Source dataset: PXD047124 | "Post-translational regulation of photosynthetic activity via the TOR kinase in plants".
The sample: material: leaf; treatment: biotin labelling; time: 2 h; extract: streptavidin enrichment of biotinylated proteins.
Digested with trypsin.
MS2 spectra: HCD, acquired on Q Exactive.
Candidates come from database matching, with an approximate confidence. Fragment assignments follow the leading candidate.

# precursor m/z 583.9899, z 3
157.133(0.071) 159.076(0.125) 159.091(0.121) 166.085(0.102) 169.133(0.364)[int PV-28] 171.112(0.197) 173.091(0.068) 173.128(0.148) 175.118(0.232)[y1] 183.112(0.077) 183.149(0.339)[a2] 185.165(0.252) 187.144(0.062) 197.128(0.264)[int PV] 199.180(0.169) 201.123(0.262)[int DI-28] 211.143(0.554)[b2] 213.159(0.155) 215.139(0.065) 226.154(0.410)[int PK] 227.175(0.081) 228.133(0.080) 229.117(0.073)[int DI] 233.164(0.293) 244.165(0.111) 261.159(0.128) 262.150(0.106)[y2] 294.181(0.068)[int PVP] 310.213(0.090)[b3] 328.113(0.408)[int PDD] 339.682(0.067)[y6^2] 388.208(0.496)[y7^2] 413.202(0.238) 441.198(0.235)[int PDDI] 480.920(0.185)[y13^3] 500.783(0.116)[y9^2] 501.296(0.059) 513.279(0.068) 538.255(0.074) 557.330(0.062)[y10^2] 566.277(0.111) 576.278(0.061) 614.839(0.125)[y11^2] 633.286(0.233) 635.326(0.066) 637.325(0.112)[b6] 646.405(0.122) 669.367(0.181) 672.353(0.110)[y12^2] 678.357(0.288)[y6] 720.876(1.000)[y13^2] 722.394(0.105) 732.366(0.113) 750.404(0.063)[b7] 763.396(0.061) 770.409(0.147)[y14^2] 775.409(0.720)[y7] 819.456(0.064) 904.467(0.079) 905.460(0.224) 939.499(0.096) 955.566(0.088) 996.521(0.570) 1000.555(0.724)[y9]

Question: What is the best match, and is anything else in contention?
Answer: LPVPDDIPKPPYVGSR
How sure: 99%